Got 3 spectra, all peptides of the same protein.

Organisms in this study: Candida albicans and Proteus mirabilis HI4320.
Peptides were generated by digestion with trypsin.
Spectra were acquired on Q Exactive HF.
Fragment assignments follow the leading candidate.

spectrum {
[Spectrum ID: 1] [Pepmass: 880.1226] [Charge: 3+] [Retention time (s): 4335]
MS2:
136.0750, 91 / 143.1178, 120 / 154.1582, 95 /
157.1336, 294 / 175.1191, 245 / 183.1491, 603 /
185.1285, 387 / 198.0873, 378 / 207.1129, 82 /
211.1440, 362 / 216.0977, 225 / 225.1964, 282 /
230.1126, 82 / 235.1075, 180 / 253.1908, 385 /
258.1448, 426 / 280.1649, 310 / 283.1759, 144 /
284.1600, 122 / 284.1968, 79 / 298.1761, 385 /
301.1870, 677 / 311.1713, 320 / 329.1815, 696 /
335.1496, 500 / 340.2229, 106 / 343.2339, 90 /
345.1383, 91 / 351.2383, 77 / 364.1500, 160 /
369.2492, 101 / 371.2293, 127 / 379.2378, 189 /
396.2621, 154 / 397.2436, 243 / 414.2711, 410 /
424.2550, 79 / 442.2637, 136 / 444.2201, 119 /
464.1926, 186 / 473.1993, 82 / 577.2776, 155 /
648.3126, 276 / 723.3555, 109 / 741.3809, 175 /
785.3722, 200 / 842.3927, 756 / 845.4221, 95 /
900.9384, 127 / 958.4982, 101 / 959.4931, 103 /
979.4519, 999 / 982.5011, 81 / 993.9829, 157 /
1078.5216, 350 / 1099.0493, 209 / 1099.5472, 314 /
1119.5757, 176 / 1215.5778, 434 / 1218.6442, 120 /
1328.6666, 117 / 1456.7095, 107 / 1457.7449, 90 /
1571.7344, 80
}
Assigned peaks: y(1) (175.1191); y(2) (335.1496); y(3) (464.1926); y(4) (577.2776); y(5) (648.3126); y(6) (785.3722); y(7) (842.3927); y(8) (979.4519); y(9) (1078.5216); y(10) (1215.5778); y(11) (1328.6666); y(12) (1456.7095); y(15)²⁺ (900.9384); y(17)²⁺ (993.9829); y(19)²⁺ (1099.0493); b(2) (185.1285); b(4) (329.1815); b(5) (442.2637); b(4)-H2O (311.1713); b(5)-H2O (424.2550); a(2) (157.1336); a(4) (301.1870); a(5) (414.2711); internal LP-CO (183.1491); internal ASG-H2O (198.0873); internal LP (211.1440); internal ASG (216.0977); internal TQ (230.1126); internal SGL (258.1448); internal PLS-H2O (280.1649); internal PLS (298.1761); internal TQD (345.1383); internal PLSV (397.2436); internal TQDQ (473.1993); y(19)²⁺ isotope (1099.5472)
Top hit: IASGLPLSVTQDQIHVHGHAIEC(+57.02)R - 99%

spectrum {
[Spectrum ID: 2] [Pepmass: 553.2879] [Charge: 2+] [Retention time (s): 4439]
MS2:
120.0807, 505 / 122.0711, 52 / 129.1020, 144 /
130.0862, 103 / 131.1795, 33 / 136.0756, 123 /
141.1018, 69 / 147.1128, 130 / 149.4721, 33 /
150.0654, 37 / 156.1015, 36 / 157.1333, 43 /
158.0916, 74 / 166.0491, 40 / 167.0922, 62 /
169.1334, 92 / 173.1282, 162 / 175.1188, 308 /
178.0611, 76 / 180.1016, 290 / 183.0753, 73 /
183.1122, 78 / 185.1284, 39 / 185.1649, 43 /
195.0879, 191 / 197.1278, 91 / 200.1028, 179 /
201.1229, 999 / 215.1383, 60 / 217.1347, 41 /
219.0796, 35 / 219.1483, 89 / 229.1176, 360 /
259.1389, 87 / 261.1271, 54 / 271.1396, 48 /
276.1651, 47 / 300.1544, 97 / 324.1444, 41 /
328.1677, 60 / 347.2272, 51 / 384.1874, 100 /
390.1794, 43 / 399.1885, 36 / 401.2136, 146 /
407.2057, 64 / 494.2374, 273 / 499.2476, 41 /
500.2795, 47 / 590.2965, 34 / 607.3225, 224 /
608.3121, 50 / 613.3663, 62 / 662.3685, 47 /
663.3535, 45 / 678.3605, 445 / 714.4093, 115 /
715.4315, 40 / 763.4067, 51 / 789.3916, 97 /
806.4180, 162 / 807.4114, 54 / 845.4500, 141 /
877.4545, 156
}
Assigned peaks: y(1) (175.1188); y(2) (276.1651); y(3) (407.2057); y(4) (494.2374); y(5) (607.3225); y(6) (678.3605); y(7) (806.4180); y(8) (877.4545); b(2) (229.1176); b(3) (300.1544); b(5) (499.2476); y(1)-NH3 (158.0916); y(2)-NH3 (259.1389); y(3)-NH3 (390.1794); y(5)-NH3 (590.2965); y(7)-NH3 (789.3916); a(2) (201.1229); internal LA-CO (157.1333); internal LA (185.1284); internal AQ (200.1028); internal SM (219.0796); internal AQA (271.1396)
Top hit: DLAQAISMTR - 99%

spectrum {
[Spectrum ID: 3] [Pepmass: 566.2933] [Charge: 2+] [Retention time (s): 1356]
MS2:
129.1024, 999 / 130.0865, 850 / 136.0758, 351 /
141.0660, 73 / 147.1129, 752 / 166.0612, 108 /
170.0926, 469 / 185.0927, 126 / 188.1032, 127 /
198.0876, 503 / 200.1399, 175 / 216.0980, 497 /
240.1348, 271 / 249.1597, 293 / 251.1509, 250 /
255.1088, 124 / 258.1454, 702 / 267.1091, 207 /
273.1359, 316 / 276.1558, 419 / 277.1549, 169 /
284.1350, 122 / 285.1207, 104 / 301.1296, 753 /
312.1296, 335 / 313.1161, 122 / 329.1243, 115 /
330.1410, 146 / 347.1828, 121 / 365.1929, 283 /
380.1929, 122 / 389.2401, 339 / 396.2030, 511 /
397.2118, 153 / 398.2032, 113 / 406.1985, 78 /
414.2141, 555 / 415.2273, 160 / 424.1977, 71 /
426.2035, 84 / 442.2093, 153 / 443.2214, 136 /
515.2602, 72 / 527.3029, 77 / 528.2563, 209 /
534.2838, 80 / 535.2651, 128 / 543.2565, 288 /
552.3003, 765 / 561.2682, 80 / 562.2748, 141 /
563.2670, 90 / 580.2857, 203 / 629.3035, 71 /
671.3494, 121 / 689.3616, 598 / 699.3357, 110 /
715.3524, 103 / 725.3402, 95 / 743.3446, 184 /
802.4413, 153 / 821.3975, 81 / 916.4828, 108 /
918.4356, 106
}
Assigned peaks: y(1) (147.1129); y(2) (276.1558); y(3) (389.2401); y(4) (552.3003); y(5) (689.3616); y(6) (802.4413); y(7) (916.4828); b(3) (216.0980); b(4) (330.1410); b(5) (443.2214); b(6) (580.2857); b(7) (743.3446); y(1)-H2O (129.1024); y(1)-NH3 (130.0865); y(2)-H2O (258.1454); y(4)-H2O (534.2838); y(5)-H2O (671.3494); b(3)-H2O (198.0876); b(4)-H2O (312.1296); b(4)-NH3 (313.1161); b(5)-NH3 (426.2035); b(6)-H2O (562.2748); b(7)-H2O (725.3402); a(3) (188.1032); a(5) (415.2273); a(7) (715.3524); internal YL-CO (249.1597); internal IH (251.1509); internal HY-CO (273.1359); internal YL (277.1549); internal HY (301.1296); internal NIH (365.1929); internal YLE (406.1985); internal IHY (414.2141); internal NIHY (528.2563); internal HYLE (543.2565); immonium Y (136.0758)
Top hit: GGTNIHYLEK - 99%

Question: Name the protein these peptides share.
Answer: Biotin carboxylase (accC, B4EX26, Proteus mirabilis).

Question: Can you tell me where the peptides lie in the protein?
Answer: DLAQAISMTR (177-186), IASGLPLSVTQDQIHVHGHAIECR (315-338), GGTNIHYLEK (433-442).

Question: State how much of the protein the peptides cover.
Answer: Together they cover 44 out of 449 residues (10%).